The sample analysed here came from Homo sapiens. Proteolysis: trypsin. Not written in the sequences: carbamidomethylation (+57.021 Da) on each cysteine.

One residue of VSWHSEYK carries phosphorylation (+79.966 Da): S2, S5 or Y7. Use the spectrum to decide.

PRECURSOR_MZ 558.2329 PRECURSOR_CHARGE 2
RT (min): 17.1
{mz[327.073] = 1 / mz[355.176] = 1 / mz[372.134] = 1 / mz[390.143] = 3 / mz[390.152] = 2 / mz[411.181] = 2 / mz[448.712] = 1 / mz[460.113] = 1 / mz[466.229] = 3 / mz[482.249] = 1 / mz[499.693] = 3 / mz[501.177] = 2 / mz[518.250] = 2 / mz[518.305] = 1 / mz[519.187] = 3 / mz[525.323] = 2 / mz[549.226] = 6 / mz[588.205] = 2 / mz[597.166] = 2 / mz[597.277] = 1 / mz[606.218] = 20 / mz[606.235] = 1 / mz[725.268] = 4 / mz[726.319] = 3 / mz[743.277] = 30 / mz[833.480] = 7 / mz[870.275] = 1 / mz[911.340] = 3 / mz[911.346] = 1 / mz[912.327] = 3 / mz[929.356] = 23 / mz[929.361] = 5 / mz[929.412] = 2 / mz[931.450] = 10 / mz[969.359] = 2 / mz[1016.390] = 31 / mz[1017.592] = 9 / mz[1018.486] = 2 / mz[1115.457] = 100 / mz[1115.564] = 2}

Supporting ion data: y2 at 390.143, y3 at 519.187 and b6 at 726.319. Fit: Y7, not S5. Take y4 at 606.218, y5 at 743.277 and y6 at 929.356: this evidence fits Y7 and not S2. Site = Y7; peptide = VSWHSEY(+79.97)K.

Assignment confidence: very strong, 99%
Peak labels: 390.143 -> y2, 519.187 -> y3, 606.218 -> y4, 743.277 -> y5, 929.356 -> y6, 1016.390 -> y7, 597.277 -> b5, 726.319 -> b6, 969.359 -> b7, 372.134 -> y2-H2O, 501.177 -> y3-H2O, 588.205 -> y4-H2O, 725.268 -> y5-H2O, 911.346 -> y6-H2O, 912.327 -> y6-NH3, 499.693 -> y7-H2O++, 355.176 -> b3-H2O, 549.226 -> precursor-H2O++, 1115.457 -> precursor, 411.181 -> internal SWH, 460.113 -> internal SEY(+79.97)